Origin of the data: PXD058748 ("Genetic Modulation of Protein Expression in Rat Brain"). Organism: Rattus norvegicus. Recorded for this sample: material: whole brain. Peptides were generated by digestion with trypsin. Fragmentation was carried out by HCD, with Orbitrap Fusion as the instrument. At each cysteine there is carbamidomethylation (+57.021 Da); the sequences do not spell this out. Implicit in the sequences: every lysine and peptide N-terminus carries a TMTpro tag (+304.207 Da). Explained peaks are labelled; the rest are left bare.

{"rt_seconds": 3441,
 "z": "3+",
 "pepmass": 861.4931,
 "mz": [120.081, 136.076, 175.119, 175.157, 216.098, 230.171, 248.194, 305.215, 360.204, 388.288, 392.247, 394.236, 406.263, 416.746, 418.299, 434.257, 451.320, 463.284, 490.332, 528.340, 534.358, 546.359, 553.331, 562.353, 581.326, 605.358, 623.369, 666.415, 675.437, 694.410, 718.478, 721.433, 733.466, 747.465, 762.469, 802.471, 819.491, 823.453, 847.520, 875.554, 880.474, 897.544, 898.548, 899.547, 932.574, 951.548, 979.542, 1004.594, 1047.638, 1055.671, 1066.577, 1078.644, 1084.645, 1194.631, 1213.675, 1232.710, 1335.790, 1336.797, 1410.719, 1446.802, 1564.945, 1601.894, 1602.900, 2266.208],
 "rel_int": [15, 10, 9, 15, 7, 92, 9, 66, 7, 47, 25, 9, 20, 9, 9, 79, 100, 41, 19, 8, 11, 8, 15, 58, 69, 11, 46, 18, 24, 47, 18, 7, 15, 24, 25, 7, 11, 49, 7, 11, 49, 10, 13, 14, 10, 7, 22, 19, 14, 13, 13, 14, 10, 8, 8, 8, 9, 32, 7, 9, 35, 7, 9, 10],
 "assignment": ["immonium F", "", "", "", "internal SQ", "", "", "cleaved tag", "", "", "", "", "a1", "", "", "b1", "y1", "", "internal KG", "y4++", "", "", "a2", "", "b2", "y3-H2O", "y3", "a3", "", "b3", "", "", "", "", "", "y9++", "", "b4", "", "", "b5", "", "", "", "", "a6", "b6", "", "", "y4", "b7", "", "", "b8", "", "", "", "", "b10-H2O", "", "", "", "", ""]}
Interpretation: EFIEGVSQFSVKGDK
Confidence: secure, 99%
Mass error: +0.1 ppm
Share of listed intensity explained: 49%
Backbone bonds with an ion: 11 of 14
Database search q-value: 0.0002
From protein: Calcineurin subunit B type 1 (Ppp3r1, P63100)
Residues: 74-88
Protein's organism: Rattus norvegicus
Measured neutral mass: 2581.457 Da